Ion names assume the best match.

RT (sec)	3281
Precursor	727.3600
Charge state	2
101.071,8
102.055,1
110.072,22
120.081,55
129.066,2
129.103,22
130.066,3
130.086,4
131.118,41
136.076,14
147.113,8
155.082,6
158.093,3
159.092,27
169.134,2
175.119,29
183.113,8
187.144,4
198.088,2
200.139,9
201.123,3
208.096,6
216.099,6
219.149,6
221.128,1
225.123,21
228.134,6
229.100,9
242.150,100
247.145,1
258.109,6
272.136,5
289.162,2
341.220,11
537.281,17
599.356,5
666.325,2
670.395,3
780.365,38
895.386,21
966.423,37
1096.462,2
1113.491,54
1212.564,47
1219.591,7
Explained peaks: 175.119: y1; 289.162: y2; 537.281: y4; 666.325: y5; 780.365: y6; 895.386: y7; 966.423: y8; 1113.491: y9; 1212.564: y10; 242.150: b2; 341.220: b3; 158.093: y1-NH3; 272.136: y2-NH3; 1096.462: y9-NH3; 225.123: b2-NH3; 200.139: internal QV-CO; 219.149: internal VF-CO; 228.134: internal QV; 247.145: internal VF; 101.071: imm Q; 102.055: imm E; 120.081: imm F
Match: IQVFADNETFNR
Chance of being right: 99%
Mods: none
Chemical formula: C64H96N18O21
Bonds covered: 9 of 11
Precursor neutral mass: 1452.705 Da

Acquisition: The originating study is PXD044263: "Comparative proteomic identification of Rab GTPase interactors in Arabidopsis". The biological material was derived from Arabidopsis thaliana. Sample details: strain: Col-0; material: roots; treatment: naphthyl acetic acid; dose: 5 µM; time: 3 days after treatment (17 days growth); medium: 0.3x Murashige and Skoog, 1% sucrose, liquid; extract: anti-GFP co-immunoprecipitation of crosslinked microsomes. The protein sample was treated with trypsin for digestion. For these measurements the instrument was Q Exactive.